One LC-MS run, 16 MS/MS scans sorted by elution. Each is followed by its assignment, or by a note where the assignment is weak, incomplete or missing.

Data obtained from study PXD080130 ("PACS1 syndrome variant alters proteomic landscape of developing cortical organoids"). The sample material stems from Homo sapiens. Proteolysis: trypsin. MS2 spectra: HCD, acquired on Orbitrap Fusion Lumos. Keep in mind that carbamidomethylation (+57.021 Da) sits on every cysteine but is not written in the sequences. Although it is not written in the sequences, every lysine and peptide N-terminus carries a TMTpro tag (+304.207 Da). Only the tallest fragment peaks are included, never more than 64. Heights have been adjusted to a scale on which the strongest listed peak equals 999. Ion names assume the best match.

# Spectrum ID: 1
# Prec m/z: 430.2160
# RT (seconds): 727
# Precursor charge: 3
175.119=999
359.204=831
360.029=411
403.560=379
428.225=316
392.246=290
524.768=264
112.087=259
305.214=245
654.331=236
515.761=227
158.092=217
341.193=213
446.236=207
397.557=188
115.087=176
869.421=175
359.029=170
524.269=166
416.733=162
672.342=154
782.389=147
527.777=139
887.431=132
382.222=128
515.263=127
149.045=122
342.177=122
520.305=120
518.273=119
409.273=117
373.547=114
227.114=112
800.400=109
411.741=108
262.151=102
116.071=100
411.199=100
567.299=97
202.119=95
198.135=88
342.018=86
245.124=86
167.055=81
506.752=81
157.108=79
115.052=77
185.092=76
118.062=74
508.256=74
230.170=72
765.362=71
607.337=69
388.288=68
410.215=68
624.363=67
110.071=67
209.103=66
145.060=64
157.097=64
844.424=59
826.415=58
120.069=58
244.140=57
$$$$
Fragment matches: [(175.119, "y1 +R"), (262.151, "y2 +S"), (359.204, "y3 +P"), (392.246, "b1 +S"), (520.305, "b2 +Q"), (607.337, "b3 +S"), (382.222, "b4(2+) +R"), (157.108, "y1-H2O"), (158.092, "y1-NH3"), (244.140, "y2-H2O"), (245.124, "y2-NH3"), (341.193, "y3-H2O"), (342.177, "y3-NH3"), (428.225, "y4-H3PO4"), (416.733, "b5-H3PO4(2+)"), (397.557, "p-H3PO4(3+)"), (112.087, "imm R-NH3"), (305.214, "cleaved tag")]
Best match: SQSRS(ph)PSR, 98%
Chemical formula: C42[13C]7H87N16[15N]2O20P; Theoretical neutral mass: 1287.6257 Da; Precursor error: +0.4 ppm

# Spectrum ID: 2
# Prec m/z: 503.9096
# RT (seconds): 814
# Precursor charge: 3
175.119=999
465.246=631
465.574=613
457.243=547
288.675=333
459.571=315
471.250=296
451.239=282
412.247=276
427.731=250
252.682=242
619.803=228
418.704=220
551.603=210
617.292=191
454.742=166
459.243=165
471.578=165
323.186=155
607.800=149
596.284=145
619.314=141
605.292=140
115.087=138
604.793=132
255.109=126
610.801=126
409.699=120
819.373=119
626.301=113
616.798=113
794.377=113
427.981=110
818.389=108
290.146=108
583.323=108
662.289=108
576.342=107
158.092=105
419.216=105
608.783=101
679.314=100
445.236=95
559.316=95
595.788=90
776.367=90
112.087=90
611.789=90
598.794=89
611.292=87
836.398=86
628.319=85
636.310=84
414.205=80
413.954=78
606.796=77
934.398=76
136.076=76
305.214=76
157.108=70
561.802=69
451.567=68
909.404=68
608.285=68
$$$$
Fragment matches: [(175.119, "y1 +R"), (290.146, "y2 +D"), (576.342, "b2 +RD"), (288.675, "b2(2+)"), (157.108, "y1-H2O"), (158.092, "y1-NH3"), (679.314, "y5-NH3"), (836.398, "y7-H3PO4"), (418.704, "y7-H3PO4(2+)"), (559.316, "b2-NH3"), (323.186, "b3-H3PO4(2+)"), (561.802, "b7-H3PO4(2+)"), (619.314, "b8-H3PO4(2+)"), (471.250, "p-H3PO4(3+)"), (112.087, "imm R-NH3"), (136.076, "imm Y"), (305.214, "cleaved tag")]
Best match: RDS(ph)ASYRDR, 98%
Chemical formula: C52[13C]7H98N19[15N]2O23P; Theoretical neutral mass: 1508.7058 Da; Precursor error: +0.8 ppm

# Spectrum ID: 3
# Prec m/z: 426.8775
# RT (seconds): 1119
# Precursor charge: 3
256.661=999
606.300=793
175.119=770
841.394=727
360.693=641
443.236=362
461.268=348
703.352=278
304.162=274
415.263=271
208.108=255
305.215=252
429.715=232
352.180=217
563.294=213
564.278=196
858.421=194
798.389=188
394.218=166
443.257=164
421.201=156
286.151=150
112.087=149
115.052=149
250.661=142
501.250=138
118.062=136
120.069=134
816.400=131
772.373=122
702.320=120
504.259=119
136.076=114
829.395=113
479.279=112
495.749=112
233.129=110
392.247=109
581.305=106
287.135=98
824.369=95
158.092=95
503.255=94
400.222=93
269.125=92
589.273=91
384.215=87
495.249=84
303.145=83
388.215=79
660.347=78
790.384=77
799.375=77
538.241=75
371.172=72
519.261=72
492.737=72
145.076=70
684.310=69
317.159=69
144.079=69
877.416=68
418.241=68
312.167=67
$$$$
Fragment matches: [(175.119, "y1 +R"), (304.162, "y2 +E"), (312.167, "y4(2+) +YR"), (360.693, "y5(2+) +P"), (392.247, "b1 +S"), (158.092, "y1-NH3"), (286.151, "y2-H2O"), (287.135, "y2-NH3"), (443.236, "y3-NH3"), (606.300, "y4-NH3"), (703.352, "y5-NH3"), (352.180, "y5-NH3(2+)"), (461.268, "b2-H3PO4"), (394.218, "p-H3PO4(3+)"), (421.201, "p-NH3(3+)"), (112.087, "imm R-NH3"), (136.076, "imm Y"), (305.215, "cleaved tag")]
Best match: SS(ph)PYRER, 90% or S(ph)SPYRER, 5%
Localization is not certain.
Chemical formula: C45[13C]7H85N14[15N]2O19P; Theoretical neutral mass: 1277.6090 Da; Precursor error: +1.3 ppm

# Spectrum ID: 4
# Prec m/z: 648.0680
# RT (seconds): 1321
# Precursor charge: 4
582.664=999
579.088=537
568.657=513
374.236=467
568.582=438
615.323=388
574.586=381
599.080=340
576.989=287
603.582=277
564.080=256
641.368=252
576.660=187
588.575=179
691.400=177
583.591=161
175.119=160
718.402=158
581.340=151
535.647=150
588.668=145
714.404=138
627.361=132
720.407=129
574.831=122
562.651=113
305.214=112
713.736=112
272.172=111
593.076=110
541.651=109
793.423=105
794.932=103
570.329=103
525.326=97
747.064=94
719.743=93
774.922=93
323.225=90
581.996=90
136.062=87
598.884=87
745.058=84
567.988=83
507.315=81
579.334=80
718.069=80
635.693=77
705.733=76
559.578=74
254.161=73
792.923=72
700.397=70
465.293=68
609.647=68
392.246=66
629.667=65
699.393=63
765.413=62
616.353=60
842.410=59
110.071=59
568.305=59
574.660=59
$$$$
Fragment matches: [(175.119, "y1 +R"), (272.172, "y2 +P"), (525.326, "y4 +RP"), (254.161, "y2-H2O"), (507.315, "y4-H2O"), (792.923, "y15-H2O(2+)"), (793.423, "y15-NH3(2+)"), (305.214, "cleaved tag")]
Best match: M(ox)ET(ph)PGAS(ph)ASSLLLPAASRPPR, 15% or M(ox)ET(ph)PGASAS(ph)SLLLPAASRPPR, 10% or M(ox)ET(ph)PGASASS(ph)LLLPAASRPPR, 10% or M(ox)ET(ph)PGASASSLLLPAAS(ph)RPPR, 10%
Localization is not certain.

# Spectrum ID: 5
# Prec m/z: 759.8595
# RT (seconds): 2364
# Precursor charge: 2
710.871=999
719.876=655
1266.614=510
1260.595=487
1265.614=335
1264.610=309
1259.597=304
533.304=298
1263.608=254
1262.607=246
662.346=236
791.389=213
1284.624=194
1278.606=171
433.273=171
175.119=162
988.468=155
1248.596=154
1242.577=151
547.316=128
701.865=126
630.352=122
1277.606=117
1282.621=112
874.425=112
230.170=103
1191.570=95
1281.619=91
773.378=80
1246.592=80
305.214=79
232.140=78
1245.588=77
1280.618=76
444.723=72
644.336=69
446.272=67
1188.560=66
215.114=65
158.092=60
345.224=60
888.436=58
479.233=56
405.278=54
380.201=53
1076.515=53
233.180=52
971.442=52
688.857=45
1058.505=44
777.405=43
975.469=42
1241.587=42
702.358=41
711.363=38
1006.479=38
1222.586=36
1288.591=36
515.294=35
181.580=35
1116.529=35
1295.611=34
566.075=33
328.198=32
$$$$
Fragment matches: [(175.119, "y1 +R"), (232.140, "y2 +G"), (345.224, "y3 +I"), (446.272, "y4 +T"), (533.304, "y5 +S"), (662.346, "y6 +E"), (791.389, "y7 +E"), (433.273, "b1 +Q"), (547.316, "b2 +N"), (158.092, "y1-NH3"), (215.114, "y2-NH3"), (328.198, "y3-NH3"), (515.294, "y5-H2O"), (644.336, "y6-H2O"), (773.378, "y7-H2O"), (874.425, "y8-H3PO4"), (988.468, "y9-H3PO4"), (630.352, "b3-H3PO4"), (888.436, "b5-H3PO4"), (975.469, "b6-H3PO4"), (1076.515, "b7-H3PO4"), (405.278, "a1"), (710.871, "p-H3PO4(2+)"), (305.214, "cleaved tag")]
Best match: QNT(ph)EESTIGR, 99%
Chemical formula: C52[13C]7H101N16[15N]2O26P; Theoretical neutral mass: 1517.7048 Da; Precursor error: -0.2 ppm

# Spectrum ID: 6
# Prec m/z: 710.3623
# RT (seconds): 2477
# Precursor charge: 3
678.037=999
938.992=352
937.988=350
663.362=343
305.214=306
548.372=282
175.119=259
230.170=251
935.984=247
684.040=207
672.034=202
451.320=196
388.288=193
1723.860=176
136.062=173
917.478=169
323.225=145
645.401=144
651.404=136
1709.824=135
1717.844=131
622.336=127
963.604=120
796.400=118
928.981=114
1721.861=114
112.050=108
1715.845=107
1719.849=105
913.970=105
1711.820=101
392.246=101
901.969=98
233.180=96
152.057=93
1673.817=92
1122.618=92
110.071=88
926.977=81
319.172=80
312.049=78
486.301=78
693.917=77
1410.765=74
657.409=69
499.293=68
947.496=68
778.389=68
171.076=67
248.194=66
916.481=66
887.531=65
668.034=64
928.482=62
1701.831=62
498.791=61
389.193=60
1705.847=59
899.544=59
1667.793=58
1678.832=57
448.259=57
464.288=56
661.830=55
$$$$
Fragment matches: [(175.119, "y1 +R"), (319.172, "y3 +GS"), (498.791, "y7(2+)"), (392.246, "b1 +S"), (622.336, "b3 +TE"), (796.400, "b5 +SS"), (1723.860, "b11"), (1122.618, "y9-H3PO4"), (778.389, "b5-H2O"), (305.214, "cleaved tag"), (499.293, "y7(2+) 13C")]
Best match: STESSIGS(ph)GKTSGSR, 85% or STESSIGSGKTS(ph)GSR, 5%
Localization is not certain.
Chemical formula: C71[13C]14H148N21[15N]4O35P; Theoretical neutral mass: 2128.0658 Da; Precursor error: -0.4 ppm

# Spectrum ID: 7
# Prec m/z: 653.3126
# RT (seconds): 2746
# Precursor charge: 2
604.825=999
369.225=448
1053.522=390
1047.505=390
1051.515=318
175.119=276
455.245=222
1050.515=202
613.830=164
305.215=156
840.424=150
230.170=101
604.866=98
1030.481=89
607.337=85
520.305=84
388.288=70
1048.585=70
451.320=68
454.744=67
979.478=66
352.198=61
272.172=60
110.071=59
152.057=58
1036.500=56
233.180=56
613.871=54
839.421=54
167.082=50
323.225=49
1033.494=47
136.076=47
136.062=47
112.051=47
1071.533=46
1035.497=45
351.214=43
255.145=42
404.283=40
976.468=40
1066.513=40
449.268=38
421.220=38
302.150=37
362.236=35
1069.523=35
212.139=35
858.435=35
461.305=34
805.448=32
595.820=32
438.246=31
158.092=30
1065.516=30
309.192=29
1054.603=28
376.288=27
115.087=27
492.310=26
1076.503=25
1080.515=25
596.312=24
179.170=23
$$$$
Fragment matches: [(175.119, "y1 +R"), (272.172, "y2 +P"), (369.225, "y3 +P"), (362.236, "b1 +G"), (449.268, "b2 +S"), (520.305, "b3 +A"), (607.337, "b4 +S"), (158.092, "y1-NH3"), (255.145, "y2-NH3"), (351.214, "y3-H2O"), (352.198, "y3-NH3"), (438.246, "y4-H3PO4"), (839.421, "b6-H3PO4"), (492.310, "a3"), (136.076, "imm Y"), (305.215, "cleaved tag")]
Best match: GSASYS(ph)PPR, 99%
Chemical formula: C47[13C]7H86N13[15N]2O20P; Theoretical neutral mass: 1304.6087 Da; Precursor error: +1.5 ppm

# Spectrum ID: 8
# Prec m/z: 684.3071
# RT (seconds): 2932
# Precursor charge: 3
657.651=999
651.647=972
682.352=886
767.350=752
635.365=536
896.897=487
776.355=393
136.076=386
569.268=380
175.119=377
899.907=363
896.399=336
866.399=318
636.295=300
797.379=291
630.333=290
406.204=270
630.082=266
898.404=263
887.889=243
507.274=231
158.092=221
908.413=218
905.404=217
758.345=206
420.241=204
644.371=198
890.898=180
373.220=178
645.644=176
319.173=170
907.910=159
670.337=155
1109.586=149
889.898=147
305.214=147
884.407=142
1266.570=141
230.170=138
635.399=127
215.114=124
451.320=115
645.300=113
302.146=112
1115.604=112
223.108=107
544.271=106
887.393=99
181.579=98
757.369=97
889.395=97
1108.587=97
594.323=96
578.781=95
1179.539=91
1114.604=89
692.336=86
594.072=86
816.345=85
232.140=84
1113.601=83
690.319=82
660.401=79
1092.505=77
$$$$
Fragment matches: [(175.119, "y1 +R"), (232.140, "y2 +G"), (319.173, "y3 +S"), (406.204, "y4 +S"), (569.268, "y5 +Y"), (682.352, "y6 +L"), (797.379, "y7 +D"), (816.345, "y14(2+)"), (420.241, "b1 +D"), (507.274, "b2 +S"), (670.337, "b3 +Y"), (757.369, "b4 +S"), (544.271, "b7(2+) +SSR"), (158.092, "y1-NH3"), (215.114, "y2-NH3"), (302.146, "y3-NH3"), (866.399, "y8-H3PO4"), (767.350, "y14-H3PO4(2+)"), (578.781, "b8-H3PO4(2+)"), (636.295, "b9-H3PO4(2+)"), (651.647, "p-H3PO4(3+)"), (136.076, "imm Y"), (305.214, "cleaved tag")]
Best match: DSYSSSRS(ph)DLYSSGR, 55% or DSYSS(ph)SRSDLYSSGR, 25% or DSYSSS(ph)RSDLYSSGR, 15%
Localization is not certain.

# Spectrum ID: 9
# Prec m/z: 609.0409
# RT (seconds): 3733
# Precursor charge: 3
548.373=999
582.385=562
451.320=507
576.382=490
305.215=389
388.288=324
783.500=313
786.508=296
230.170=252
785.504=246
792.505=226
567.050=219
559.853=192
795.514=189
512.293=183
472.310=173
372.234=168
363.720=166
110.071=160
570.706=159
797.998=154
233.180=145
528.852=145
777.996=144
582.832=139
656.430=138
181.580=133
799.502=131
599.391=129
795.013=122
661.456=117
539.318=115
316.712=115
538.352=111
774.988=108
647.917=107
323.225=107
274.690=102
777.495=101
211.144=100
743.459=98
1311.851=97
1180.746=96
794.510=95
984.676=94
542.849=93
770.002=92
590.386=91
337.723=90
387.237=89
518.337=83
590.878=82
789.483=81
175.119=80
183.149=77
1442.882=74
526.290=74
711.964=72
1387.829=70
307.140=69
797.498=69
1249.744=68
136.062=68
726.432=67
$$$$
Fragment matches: [(451.320, "y1 +K"), (548.373, "y2 +P"), (274.690, "y2(2+)"), (661.456, "y3 +L"), (984.676, "y6 +PIL"), (518.337, "b2 +GR"), (337.723, "b3(2+) +R"), (526.290, "b6(2+) +S(ph)PI"), (582.832, "b7(2+) +L"), (656.430, "b3-H2O"), (743.459, "b4-H3PO4"), (372.234, "b4-H3PO4(2+)"), (590.386, "b8-H3PO4(2+)"), (576.382, "p-H3PO4(3+)"), (305.215, "cleaved tag")]
Best match: GRRS(ph)PILLPK, 99%
Chemical formula: C67[13C]14H144N19[15N]4O21P; Theoretical neutral mass: 1824.0996 Da; Precursor error: +0.7 ppm

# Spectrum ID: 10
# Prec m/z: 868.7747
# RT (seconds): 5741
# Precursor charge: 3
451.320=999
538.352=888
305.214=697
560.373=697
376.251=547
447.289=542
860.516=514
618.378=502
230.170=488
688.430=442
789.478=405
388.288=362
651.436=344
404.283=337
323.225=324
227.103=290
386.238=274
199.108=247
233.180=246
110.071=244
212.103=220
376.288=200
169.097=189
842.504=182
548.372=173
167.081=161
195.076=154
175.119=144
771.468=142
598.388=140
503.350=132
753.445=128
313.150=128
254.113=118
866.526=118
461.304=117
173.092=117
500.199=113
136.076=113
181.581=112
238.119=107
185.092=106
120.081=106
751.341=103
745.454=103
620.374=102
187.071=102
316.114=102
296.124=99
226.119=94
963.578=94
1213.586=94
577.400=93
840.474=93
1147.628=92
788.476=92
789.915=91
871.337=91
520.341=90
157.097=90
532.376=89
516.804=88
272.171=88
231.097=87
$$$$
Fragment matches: [(451.320, "y1 +K"), (538.352, "y2 +S"), (651.436, "y3 +L"), (866.526, "y5 +SQ"), (963.578, "y6 +P"), (376.251, "b1 +A"), (447.289, "b2 +A"), (560.373, "b3 +L"), (688.430, "b4 +Q"), (789.478, "b5 +T"), (860.516, "b6 +A"), (520.341, "y2-H2O"), (516.804, "y7-H3PO4(2+)"), (1147.628, "y8-H3PO4"), (751.341, "y11-NH3(2+)"), (771.468, "b5-H2O"), (842.504, "b6-H2O"), (532.376, "a3"), (157.097, "PS-CO internal"), (167.081, "PS-H2O internal"), (169.097, "AP internal"), (173.092, "TA internal"), (185.092, "PS internal"), (187.071, "AD internal"), (199.108, "PE-CO internal"), (227.103, "PE internal"), (313.150, "PSQ internal"), (500.199, "PESAD internal"), (305.214, "cleaved tag")]
Best match: AALQTAPESADDS(ph)PSQLSK, 90% or AALQTAPES(ph)ADDSPSQLSK, 10%
Localization is not certain.
Chemical formula: C95[13C]14H181N24[15N]4O42P; Theoretical neutral mass: 2603.2977 Da; Precursor error: +1.8 ppm

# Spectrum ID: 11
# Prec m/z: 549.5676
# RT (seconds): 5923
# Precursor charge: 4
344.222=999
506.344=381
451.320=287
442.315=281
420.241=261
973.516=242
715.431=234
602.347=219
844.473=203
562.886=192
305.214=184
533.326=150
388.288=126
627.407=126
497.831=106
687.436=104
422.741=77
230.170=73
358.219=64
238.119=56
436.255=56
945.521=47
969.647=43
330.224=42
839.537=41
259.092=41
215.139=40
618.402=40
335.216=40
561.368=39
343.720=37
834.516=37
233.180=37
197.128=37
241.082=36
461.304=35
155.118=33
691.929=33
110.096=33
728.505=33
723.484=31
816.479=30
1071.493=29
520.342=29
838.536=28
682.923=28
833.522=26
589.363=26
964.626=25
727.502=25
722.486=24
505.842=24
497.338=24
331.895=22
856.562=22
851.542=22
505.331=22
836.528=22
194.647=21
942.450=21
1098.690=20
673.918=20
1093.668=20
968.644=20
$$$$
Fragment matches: [(451.320, "y1 +K"), (442.315, "y2(2+) +K"), (506.344, "y3(2+) +Q"), (562.886, "y4(2+) +I"), (627.407, "y5(2+) +E"), (691.929, "y6(2+) +E"), (420.241, "b1 +D"), (533.326, "b2 +L"), (942.450, "b5 +S(ph)LE"), (1071.493, "b6 +E"), (497.831, "y3-NH3(2+)"), (618.402, "y5-H2O(2+)"), (682.923, "y6-H2O(2+)"), (602.347, "b3-H3PO4"), (715.431, "b4-H3PO4"), (844.473, "b5-H3PO4"), (973.516, "b6-H3PO4"), (505.331, "a2"), (241.082, "EE-H2O internal"), (259.092, "EE internal"), (561.368, "QK internal"), (305.214, "cleaved tag")]
Best match: DLS(ph)LEEIQKK, 99%
Chemical formula: C76[13C]21H167N16[15N]6O31P; Theoretical neutral mass: 2194.2432 Da; Precursor error: -0.9 ppm

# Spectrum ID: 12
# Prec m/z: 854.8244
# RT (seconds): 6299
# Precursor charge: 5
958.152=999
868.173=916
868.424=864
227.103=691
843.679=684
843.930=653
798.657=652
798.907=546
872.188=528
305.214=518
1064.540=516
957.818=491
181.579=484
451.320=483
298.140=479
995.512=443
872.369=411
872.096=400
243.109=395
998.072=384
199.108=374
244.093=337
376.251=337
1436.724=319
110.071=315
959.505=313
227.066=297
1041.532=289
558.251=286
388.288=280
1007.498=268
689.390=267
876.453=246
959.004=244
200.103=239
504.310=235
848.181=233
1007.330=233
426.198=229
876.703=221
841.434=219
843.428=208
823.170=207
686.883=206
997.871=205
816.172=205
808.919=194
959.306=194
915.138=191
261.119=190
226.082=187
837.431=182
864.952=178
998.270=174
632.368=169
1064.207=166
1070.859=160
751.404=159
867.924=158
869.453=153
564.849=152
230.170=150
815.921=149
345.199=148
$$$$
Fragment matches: [(261.119, "y2 +QN"), (558.251, "y5 +PEA"), (376.251, "b1 +A"), (504.310, "b2 +Q"), (632.368, "b3 +Q"), (689.390, "b4 +G"), (243.109, "y2-H2O"), (244.093, "y2-NH3"), (110.071, "imm H"), (305.214, "cleaved tag")]
Best match: AQQGPS(ph)AQGKPTYFREEEEEIHSPTLLPEAQN, 30% or AQQGPSAQGKPTYFREEEEEIHS(ph)PTLLPEAQN, 15% or AQQGPSAQGKPTY(ph)FREEEEEIHSPTLLPEAQN, 10%
Localization is not certain.

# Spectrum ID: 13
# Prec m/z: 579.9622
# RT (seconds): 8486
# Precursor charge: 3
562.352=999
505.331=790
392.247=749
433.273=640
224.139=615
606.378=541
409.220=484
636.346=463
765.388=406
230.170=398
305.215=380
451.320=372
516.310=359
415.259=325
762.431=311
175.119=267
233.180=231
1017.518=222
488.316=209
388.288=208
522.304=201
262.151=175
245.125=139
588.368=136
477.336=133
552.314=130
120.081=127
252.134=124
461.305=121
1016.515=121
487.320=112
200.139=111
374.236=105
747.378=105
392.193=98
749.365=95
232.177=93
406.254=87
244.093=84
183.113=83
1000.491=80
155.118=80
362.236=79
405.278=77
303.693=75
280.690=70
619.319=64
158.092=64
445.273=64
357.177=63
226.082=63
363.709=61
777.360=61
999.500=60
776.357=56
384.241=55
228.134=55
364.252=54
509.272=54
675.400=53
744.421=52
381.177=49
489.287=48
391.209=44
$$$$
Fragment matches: [(175.119, "y1 +R"), (262.151, "y2 +S"), (409.220, "y3 +F"), (522.304, "y4 +I"), (636.346, "y5 +N"), (765.388, "y6 +E"), (392.247, "b1 +S"), (505.331, "b2 +L"), (606.378, "b3 +T"), (158.092, "y1-NH3"), (245.125, "y2-NH3"), (391.209, "y3-H2O"), (392.193, "y3-NH3"), (619.319, "y5-NH3"), (747.378, "y6-H2O"), (487.320, "b2-H2O"), (588.368, "b3-H2O"), (675.400, "b4-H2O"), (762.431, "b5-H3PO4"), (364.252, "a1"), (477.336, "a2"), (200.139, "NI-CO internal"), (226.082, "EN-H2O internal"), (228.134, "NI internal"), (244.093, "EN internal"), (357.177, "LEN internal"), (120.081, "imm F"), (305.215, "cleaved tag")]
Best match: SLTSS(ph)LENIFSR, 50% or SLTS(ph)SLENIFSR, 45%
Localization is not certain.

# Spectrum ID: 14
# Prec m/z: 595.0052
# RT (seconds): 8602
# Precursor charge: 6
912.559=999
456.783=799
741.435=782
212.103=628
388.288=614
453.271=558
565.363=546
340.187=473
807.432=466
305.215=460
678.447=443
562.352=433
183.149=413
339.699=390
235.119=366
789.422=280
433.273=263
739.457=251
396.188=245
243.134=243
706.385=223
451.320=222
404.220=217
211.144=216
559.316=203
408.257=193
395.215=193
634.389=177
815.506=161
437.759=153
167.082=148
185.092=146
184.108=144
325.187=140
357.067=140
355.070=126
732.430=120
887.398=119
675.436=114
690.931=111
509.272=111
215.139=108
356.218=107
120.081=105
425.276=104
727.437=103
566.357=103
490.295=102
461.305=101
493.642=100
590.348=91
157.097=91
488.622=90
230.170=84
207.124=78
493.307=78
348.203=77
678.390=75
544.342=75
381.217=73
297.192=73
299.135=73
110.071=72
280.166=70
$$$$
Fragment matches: [(451.320, "y1 +K"), (565.363, "y2 +N"), (678.447, "y3 +I"), (815.506, "y4 +H"), (408.257, "y4(2+)"), (912.559, "y5 +P"), (456.783, "y5(2+)"), (634.389, "y8(2+) +ELI"), (690.931, "y9(2+) +I"), (739.457, "y10(2+) +P"), (493.307, "y10(3+)"), (433.273, "b1 +Q"), (490.295, "b2 +G"), (559.316, "b3-H3PO4"), (706.385, "b4-H3PO4"), (807.432, "b5-H3PO4"), (887.398, "b5-H2O"), (741.435, "b8-H3PO4(2+)"), (157.097, "PS-CO internal"), (167.082, "PS-H2O internal"), (183.149, "IP-CO internal"), (184.108, "PN-CO internal"), (185.092, "PS internal"), (207.124, "PH-CO internal"), (211.144, "IP internal"), (212.103, "PN internal"), (215.139, "TI internal"), (235.119, "PH internal"), (243.134, "IE internal"), (299.135, "SPN internal"), (325.187, "PNI internal"), (340.187, "PIE internal"), (348.203, "IPH internal"), (356.218, "IEL internal"), (396.188, "PSPN internal"), (453.271, "IPIE internal"), (509.272, "PSPNI internal"), (544.342, "EK-H2O internal"), (562.352, "EK internal"), (566.357, "PIELI internal"), (675.436, "IEK internal"), (110.071, "imm H"), (120.081, "imm F"), (305.215, "cleaved tag"), (493.642, "y10(3+) 13C")]
Best match: QGS(ph)FTIEKPSPNIPIELIPHINK, 98%
Chemical formula: C142[13C]21H266N33[15N]6O46P; Theoretical neutral mass: 3563.9938 Da; Precursor error: -1.8 ppm

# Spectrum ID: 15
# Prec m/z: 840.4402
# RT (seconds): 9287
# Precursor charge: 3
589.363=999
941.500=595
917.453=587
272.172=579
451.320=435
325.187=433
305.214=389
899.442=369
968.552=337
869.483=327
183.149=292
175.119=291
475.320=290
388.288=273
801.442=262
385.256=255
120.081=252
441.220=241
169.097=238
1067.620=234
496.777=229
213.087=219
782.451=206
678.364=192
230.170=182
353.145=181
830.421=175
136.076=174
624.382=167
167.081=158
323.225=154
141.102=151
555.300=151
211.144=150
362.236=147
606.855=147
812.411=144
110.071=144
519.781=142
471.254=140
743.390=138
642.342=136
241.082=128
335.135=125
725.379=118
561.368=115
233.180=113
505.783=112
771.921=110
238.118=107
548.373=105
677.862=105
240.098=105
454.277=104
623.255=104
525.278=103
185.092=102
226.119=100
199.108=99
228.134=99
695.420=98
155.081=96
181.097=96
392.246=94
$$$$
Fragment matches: [(175.119, "y1 +R"), (385.256, "y3 +PI"), (392.246, "b1 +S"), (642.342, "b3 +YS"), (743.390, "b4 +T"), (830.421, "b5 +S"), (917.453, "b6 +S"), (454.277, "y4-H3PO4"), (624.382, "y6-H3PO4"), (695.420, "y7-H3PO4"), (782.451, "y8-H3PO4"), (869.483, "y9-H3PO4"), (968.552, "y10-H3PO4"), (1067.620, "y11-H3PO4"), (725.379, "b4-H2O"), (812.411, "b5-H2O"), (899.442, "b6-H2O"), (325.187, "PIN internal"), (136.076, "imm Y"), (305.214, "cleaved tag")]
Best match: SYSTSSPINIVVSSAGLS(ph)PIR, 99%
Chemical formula: C101[13C]7H181N26[15N]2O38P; Theoretical neutral mass: 2518.3005 Da; Precursor error: -0.7 ppm

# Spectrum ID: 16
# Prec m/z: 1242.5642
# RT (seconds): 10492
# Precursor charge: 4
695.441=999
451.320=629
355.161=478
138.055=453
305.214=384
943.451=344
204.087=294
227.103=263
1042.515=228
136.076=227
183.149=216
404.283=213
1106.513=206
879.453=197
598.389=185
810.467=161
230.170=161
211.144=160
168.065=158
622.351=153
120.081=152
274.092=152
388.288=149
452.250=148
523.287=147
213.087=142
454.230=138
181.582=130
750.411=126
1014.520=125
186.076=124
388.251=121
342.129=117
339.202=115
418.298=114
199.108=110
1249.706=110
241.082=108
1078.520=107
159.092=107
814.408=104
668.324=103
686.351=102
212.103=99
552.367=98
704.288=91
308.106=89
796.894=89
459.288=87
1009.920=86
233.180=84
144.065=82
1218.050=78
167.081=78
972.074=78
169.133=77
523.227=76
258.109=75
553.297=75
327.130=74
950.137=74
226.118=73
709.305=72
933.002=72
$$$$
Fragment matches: [(451.320, "y1 +K"), (598.389, "y2 +F"), (695.441, "y3 +P"), (810.467, "y4 +D"), (1249.706, "y8"), (452.250, "b1 +M(ox)"), (523.287, "b2 +A"), (686.351, "b3 +Y"), (814.408, "b4 +Q"), (943.451, "b5 +E"), (1106.513, "b6 +Y"), (459.288, "b2-CH4SO"), (622.351, "b3-CH4SO"), (750.411, "b4-CH4SO"), (879.453, "b5-CH4SO"), (1042.515, "b6-CH4SO"), (1078.520, "a6"), (339.202, "PIQ internal"), (342.129, "PED internal"), (355.161, "QPE internal"), (454.230, "PEQV internal"), (553.297, "PEQVV internal"), (668.324, "PEQVVD internal"), (704.288, "PEDTNF internal"), (120.081, "imm F"), (136.076, "imm Y"), (159.092, "imm W"), (305.214, "cleaved tag")]
Best match: M(ox)AYQEYPNS(ph)QNWPEDTNFCFQPEQVVDPIQTDPFK, 55% or M(ox)AYQEYPNSQNWPEDT(ph)NFCFQPEQVVDPIQTDPFK, 25% or M(ox)AYQEYPNSQNWPEDTNFCFQPEQVVDPIQT(ph)DPFK, 10%
Localization is not certain.